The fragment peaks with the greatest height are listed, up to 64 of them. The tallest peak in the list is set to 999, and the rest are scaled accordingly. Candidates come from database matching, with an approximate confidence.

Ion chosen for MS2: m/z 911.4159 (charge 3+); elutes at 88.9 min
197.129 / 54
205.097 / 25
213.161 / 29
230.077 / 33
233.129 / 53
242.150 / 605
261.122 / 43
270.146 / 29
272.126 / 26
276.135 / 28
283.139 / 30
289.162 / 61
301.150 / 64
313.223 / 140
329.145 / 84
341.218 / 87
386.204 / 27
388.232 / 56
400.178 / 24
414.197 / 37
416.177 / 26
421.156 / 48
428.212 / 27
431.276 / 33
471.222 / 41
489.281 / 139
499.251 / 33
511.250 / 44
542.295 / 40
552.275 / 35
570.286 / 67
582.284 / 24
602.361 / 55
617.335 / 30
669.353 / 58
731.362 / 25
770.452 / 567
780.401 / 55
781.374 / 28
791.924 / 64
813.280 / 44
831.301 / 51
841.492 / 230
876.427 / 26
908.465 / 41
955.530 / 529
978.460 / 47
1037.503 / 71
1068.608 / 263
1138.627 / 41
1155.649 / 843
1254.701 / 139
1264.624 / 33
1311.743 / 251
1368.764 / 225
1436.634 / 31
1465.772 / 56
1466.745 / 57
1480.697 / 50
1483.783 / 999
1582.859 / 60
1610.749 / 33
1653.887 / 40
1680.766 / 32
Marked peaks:
mz,ion
431.276,y3
542.295,y4-H2O
617.335,y5
780.401,y6
876.427,y15(2+)
908.465,y7
978.460,y17(2+)
1037.503,y8
1264.624,y10
1480.697,y12
1680.766,y14
Putative IDs:
1) ADAPYC[+57.0215]VGFAAESENLEQYGEQKR: 0.90
Mods: carbamidomethylation on C6; Precursor error: +2.7 ppm; Explained intensity: 6%; From protein: Coenzyme A biosynthesis bifunctional protein CoaBC (dfp, Q1LJB6); Organism: Cupriavidus metallidurans; Neutral mass: 2731.226 Da

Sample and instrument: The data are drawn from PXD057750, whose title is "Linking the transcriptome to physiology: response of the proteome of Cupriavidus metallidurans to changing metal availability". Organism: Cupriavidus metallidurans CH34. Recorded for this sample: medium: Tris-buffered mineral salt medium with sodium gluconate. Proteins were proteolysed with trypsin. Which instrument and fragmentation? Orbitrap Exploris 480 and HCD.